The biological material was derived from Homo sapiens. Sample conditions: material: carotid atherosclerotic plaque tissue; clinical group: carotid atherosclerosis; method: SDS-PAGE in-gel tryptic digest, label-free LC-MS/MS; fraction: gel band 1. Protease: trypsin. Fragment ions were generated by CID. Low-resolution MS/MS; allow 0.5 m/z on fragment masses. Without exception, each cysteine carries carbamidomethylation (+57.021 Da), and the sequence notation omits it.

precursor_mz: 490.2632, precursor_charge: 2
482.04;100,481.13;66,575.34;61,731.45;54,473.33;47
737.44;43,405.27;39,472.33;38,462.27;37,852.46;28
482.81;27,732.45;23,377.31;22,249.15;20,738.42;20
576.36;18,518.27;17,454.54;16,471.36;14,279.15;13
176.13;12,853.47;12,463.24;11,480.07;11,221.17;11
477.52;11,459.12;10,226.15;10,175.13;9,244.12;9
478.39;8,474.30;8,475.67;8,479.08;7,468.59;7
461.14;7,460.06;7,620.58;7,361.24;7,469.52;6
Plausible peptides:
1) FTGVITQ[Deamidated]GR, 95%
Calculated monoisotopic mass: 978.5134 Da
Explained intensity: 42%
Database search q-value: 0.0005
Precursor neutral mass: 978.512 Da
Order not fixed by the main ion series: F1-T2, G3-V4, Q7-G8
Peaks accounted for: 175.13 y1, 221.17 a2, 249.15 b2, 361.24 y3, 405.27 b4, 462.27 y4, 463.24 y4 13C, 481.13 parent-H2O 2+, 518.27 b5, 575.34 y5, 576.36 y5 13C, 731.45 y7, 732.45 y7 13C